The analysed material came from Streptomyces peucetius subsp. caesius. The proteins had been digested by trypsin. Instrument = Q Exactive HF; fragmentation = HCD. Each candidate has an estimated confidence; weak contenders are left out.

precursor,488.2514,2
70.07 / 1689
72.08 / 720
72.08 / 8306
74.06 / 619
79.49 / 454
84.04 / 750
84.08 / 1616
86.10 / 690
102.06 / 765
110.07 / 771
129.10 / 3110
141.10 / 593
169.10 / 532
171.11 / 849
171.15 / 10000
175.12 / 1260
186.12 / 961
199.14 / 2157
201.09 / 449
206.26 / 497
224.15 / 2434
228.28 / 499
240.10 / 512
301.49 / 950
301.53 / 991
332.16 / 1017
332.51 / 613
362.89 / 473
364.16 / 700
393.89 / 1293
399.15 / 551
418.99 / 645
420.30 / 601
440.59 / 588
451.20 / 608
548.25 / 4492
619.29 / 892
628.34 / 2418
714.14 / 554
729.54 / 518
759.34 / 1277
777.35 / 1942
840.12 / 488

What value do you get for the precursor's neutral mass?
The expression (m/z − 1.00728) × 2 evaluates to 974.488 Da.

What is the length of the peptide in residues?
Length: 10 residues.

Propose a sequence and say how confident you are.
- VVGTAPSC[Carbamidomethyl]GK (firm, 99%)

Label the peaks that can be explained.
70.07 → imm(P)
72.08 → imm(V)
74.06 → imm(T)
84.08 → imm(K-NH3)
129.10 → y1-H2O
141.10 → internal-AP-CO
169.10 → internal-AP
171.15 → a2
186.12 → y2-H2O
199.14 → b2
364.16 → y3
451.20 → y4
548.25 → y5
619.29 → y6
759.34 → y8-H2O
777.35 → y8